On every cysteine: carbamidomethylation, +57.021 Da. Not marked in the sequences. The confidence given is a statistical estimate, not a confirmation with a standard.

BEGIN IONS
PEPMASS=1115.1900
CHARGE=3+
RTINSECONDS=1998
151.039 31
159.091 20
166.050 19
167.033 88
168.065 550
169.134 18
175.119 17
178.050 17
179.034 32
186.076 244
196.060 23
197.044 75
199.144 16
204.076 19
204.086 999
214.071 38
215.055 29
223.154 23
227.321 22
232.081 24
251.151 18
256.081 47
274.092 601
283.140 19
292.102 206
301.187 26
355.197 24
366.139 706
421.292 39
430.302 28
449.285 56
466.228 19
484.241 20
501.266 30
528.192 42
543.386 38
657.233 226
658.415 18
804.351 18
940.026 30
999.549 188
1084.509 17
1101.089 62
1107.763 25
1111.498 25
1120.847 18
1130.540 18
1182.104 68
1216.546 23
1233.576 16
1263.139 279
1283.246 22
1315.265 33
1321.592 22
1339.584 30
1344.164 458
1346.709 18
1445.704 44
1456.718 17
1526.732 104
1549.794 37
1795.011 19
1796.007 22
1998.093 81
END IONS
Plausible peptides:
* VVLHPN[+1548.5448]YSQVDIGLIK | 90%
Chemical formula: C142H231N25O66
Calculated mass: 3342.5488 Da
Error: -0.2 ppm
Explained intensity: 81%
Bond coverage: 5 of 15
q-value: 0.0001
Matched peaks: 168.065 -> HexNAc-2H2O oxonium, 186.076 -> HexNAc-H2O oxonium, 199.144 -> b2, 204.086 -> HexNAc oxonium, 223.154 -> internal LH-CO, 251.151 -> internal LH, 274.092 -> NeuAc-H2O oxonium, 292.102 -> NeuAc oxonium, 366.139 -> HexHexNAc oxonium, 421.292 -> a4, 430.302 -> y4, 449.285 -> b4, 528.192 -> Hex2HexNAc oxonium, 543.386 -> y5, 657.233 -> HexHexNAcNeuAc oxonium, 658.415 -> y6, 999.549 -> Y1^2, 1101.089 -> Y2^2, 1182.104 -> Y3^2, 1263.139 -> Y4^2, 1344.164 -> Y5^2, 1795.011 -> Y0, 1796.007 -> Y0 13C, 1998.093 -> Y1

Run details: Sample conditions: material: plasma. The digesting enzyme was trypsin. The fragmentation method was HCD.